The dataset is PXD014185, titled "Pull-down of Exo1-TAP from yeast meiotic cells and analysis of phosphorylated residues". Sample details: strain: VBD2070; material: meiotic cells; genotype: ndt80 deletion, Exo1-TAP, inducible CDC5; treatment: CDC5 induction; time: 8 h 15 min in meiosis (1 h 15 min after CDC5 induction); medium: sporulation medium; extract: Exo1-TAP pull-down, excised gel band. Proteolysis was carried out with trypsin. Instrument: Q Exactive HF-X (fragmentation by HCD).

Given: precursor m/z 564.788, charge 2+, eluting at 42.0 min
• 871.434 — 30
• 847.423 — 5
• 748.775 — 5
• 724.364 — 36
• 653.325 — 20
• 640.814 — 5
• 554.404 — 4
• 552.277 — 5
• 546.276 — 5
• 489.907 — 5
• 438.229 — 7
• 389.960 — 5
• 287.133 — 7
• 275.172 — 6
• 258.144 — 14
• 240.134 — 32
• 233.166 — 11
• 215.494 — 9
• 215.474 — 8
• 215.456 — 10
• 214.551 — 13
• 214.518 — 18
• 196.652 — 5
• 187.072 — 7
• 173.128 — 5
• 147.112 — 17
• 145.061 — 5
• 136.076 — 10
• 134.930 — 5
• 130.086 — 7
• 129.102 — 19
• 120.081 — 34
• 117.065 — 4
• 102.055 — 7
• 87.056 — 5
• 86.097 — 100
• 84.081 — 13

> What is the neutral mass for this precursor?
In daltons, 1127.561, from (m/z − 1.00728) × 2.

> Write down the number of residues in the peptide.
10 residues.

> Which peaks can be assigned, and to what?
147.112 → y1
275.172 → y2
438.229 → y3
552.277 → y4
653.325 → y5
724.364 → y6
871.434 → y7
145.061 → b2
258.144 → b3
129.102 → y1-H2O
130.086 → y1-NH3
240.134 → b3-H2O
117.065 → a2
287.133 → ATN internal
84.081 → Imm-K-NH3
86.097 → Imm-L/I
87.056 → Imm-N
120.081 → Imm-F
136.076 → Imm-Y

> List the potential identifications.
  GSLFATNYQK (near certain)

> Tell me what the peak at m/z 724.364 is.
m/z 724.364 represents y6, namely the last 6 residues (ATNYQK), charge 1+.

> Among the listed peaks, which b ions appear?
b2 and b3.